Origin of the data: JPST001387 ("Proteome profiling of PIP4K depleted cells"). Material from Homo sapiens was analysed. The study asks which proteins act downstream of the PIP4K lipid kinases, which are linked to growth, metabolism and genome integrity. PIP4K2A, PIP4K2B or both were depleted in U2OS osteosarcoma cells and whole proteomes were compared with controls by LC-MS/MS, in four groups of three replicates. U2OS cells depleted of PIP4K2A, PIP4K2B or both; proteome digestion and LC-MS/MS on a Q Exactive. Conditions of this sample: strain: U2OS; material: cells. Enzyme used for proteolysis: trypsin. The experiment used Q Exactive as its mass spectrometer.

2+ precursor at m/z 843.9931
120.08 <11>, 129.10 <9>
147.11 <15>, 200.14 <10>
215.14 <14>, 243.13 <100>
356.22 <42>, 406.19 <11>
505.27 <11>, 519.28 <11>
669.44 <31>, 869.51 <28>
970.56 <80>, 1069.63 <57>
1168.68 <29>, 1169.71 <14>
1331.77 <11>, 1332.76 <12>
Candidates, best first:
1. LEIYVVTAEGLRPVK | 99%
Mods: none | Formula: C78H131N19O22 | Precursor error: +0.0 ppm | Share of listed intensity explained: 88% | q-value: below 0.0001 | Source protein: DNA damage-binding protein 1 (DDB1, Q16531) | Taxon: Homo sapiens | Observed mass: 1685.972 Da
Peak assignments:
120.08 <11> [?], 129.10 <9> [y(1)-H2O]
147.11 <15> [y(1)], 200.14 <10> [?]
215.14 <14> [a(2)], 243.13 <100> [b(2)]
356.22 <42> [b(3)], 406.19 <11> [internal EIY]
505.27 <11> [?], 519.28 <11> [b(4)]
669.44 <31> [y(6)], 869.51 <28> [y(8)]
970.56 <80> [y(9)], 1069.63 <57> [y(10)]
1168.68 <29> [y(11)], 1169.71 <14> [?]
1331.77 <11> [y(12)], 1332.76 <12> [?]